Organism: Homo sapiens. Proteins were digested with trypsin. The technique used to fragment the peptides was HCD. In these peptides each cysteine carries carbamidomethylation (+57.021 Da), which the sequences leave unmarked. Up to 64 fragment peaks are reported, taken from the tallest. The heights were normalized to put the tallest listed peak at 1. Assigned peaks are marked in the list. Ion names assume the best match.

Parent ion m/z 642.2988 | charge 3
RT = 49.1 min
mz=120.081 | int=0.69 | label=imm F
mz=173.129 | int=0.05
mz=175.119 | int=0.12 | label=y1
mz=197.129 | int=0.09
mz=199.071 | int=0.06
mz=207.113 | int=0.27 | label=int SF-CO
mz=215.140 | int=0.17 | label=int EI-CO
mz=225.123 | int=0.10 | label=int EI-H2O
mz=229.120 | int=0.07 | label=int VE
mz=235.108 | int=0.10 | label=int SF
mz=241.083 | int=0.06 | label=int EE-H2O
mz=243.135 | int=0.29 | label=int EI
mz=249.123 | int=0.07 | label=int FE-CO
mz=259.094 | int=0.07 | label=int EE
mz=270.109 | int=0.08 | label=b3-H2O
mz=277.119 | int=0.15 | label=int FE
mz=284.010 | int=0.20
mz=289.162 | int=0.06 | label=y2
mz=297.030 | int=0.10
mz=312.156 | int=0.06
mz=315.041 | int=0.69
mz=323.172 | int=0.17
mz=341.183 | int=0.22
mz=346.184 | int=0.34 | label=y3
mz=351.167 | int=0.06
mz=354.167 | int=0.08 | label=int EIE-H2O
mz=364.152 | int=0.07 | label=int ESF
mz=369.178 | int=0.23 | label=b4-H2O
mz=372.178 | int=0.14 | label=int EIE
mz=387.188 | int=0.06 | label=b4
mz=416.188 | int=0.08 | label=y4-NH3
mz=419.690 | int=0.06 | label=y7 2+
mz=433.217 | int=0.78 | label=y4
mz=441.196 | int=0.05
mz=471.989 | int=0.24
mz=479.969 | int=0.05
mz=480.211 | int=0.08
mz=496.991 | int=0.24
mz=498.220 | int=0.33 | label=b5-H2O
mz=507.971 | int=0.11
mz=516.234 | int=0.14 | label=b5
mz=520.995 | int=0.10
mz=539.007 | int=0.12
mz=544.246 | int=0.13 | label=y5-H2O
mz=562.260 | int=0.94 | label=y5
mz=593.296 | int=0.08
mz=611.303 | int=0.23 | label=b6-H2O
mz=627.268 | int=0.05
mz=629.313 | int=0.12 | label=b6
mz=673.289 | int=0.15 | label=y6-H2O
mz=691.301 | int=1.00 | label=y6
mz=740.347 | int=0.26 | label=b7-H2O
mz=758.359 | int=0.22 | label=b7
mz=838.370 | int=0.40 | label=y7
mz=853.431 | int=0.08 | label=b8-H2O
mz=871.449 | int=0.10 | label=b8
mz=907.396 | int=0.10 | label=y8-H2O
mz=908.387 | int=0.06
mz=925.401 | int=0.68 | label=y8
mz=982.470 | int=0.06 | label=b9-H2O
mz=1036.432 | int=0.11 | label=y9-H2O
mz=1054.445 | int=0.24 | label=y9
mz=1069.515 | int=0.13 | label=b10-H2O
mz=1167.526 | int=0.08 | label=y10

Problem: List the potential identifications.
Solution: EGTVEIELESFEESGNR
Confidence: 99%

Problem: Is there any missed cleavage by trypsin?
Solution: There are none.

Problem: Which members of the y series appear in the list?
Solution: y1, y2, y3, y4, y5, y6, y7, y8, y9 and y10.